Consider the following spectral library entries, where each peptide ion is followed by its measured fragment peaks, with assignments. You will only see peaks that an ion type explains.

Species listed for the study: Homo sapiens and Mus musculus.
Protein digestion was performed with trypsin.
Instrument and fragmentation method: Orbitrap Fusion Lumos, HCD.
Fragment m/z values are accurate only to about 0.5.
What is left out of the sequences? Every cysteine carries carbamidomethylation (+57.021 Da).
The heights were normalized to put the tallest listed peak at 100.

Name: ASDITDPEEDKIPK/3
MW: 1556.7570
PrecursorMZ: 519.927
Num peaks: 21
131.27 21 a2
141.16 6 b2-H2O
147.22 4 y1
159.22 23 b2
226.28 5 y2-H2O
244.31 33 y2
256.26 13 b3-H2O
274.28 16 b3
359.42 10 a4
387.44 6 b4
469.41 5 y8-H2O²⁺
478.69 100 y8²⁺
485.26 7 y4
514.40 18 p-H2O³⁺
535.84 13 y9²⁺
577.53 5 y10-H2O²⁺
586.66 75 y10²⁺
643.30 39 y11²⁺
700.84 82 y12²⁺
712.35 11 y6-NH3
955.72 5 y8
Certainty: secure

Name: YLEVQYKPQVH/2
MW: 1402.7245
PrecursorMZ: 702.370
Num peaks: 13
110.19 20 immonium H
156.23 59 y1
249.32 85 a2
255.29 26 y2
277.29 75 b2
406.42 62 b3
480.37 100 y4
481.52 15 y4+i
505.37 15 b4
608.51 35 y5
693.15 41 p-H2O²⁺
771.55 27 y6
899.55 12 y7
Certainty: secure

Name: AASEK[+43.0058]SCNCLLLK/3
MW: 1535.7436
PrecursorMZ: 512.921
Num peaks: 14
115.20 35 a2
129.25 76 y1-H2O
143.20 31 b2
147.27 55 y1
260.34 31 y2
373.48 21 y3
446.45 16 b8²⁺
460.81 12 y7²⁺
486.44 31 y4
504.43 100 y8²⁺
507.33 22 p-H2O³⁺
646.44 42 y5
698.03 18 y11²⁺
760.47 23 y6
Certainty: probable